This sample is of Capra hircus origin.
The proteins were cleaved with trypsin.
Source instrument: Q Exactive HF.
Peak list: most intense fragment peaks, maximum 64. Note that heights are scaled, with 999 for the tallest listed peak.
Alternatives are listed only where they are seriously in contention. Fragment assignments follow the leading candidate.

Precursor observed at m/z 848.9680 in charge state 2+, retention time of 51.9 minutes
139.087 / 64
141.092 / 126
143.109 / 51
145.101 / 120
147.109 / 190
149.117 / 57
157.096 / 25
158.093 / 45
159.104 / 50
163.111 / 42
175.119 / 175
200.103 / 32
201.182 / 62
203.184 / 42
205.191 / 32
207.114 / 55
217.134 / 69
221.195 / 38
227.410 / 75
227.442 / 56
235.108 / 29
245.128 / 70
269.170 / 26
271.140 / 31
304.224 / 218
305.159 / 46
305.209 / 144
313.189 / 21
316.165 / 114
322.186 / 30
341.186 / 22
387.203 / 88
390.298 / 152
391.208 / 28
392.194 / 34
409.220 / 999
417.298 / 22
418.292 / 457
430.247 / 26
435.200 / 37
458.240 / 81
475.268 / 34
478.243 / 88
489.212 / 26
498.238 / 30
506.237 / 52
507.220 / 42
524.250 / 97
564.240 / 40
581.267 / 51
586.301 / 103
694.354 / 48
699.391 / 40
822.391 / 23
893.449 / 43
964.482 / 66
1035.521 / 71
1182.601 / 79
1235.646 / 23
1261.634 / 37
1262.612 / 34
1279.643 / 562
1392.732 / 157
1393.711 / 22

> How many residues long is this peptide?
Residue count: 13.

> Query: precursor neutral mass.
Take the m/z, subtract 1.00728, multiply what remains by 2, and you get 1695.921 Da.

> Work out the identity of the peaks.
y1 +R	175.119
y2 +F	322.186
y3 +S	409.220
y4 +N(deam)	524.250
y5 +G	581.267
y6 +I	694.354
y8 +AQ	893.449
y9 +A	964.482
y10 +A	1035.521
y11 +F	1182.601
y12 +P	1279.643
b1 +(itraq8)-L	418.292
y1-NH3	158.093
y2-NH3	305.159
y3-H2O	391.208
y3-NH3	392.194
y4-H2O	506.237
y4-NH3	507.220
y5-NH3	564.240
y12-H2O	1261.634
y12-NH3	1262.612
a1	390.298
internal AQ	200.103
internal SF-CO	207.114
internal PF-CO	217.134
internal SF	235.108
internal PF	245.128
internal AAQ	271.140
internal AQI	313.189
internal PFA	316.165
internal PFAA	387.203
internal PFAAA	458.240
internal PFAAAQ	586.301

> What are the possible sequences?
(itraq8)-LPFAAAQIGN(deam)SFR
Chance of being right: 0.99